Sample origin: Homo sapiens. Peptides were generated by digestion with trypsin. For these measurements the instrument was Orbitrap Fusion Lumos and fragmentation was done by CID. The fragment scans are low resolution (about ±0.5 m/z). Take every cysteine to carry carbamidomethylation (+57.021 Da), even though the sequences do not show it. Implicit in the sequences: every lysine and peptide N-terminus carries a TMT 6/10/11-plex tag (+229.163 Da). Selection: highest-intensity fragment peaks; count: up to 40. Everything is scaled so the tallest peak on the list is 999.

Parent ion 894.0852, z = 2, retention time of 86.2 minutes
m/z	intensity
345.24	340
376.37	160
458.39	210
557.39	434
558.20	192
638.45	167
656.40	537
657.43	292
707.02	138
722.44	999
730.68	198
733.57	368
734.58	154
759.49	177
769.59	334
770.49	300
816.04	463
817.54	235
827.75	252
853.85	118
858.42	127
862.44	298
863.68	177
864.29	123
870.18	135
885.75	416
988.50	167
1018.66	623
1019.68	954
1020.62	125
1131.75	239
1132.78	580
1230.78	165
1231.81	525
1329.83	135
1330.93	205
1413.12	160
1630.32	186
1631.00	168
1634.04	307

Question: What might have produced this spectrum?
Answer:
1) DIVVLGVEKK (0.99)

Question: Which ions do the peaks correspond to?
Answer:
* 376.37 = y1 +K
* 733.57 = y2 +K
* 862.44 = y3 +E
* 1018.66 = y5 +GV
* 1131.75 = y6 +L
* 1230.78 = y7 +V
* 1329.83 = y8 +V
* 722.44 = y9++ +I
* 345.24 = b1 +D
* 458.39 = b2 +I
* 557.39 = b3 +V
* 656.40 = b4 +V
* 769.59 = b5 +L
* 638.45 = b4-H2O
* 558.20 = b3 13C
* 657.43 = b4 13C
* 734.58 = y2 13C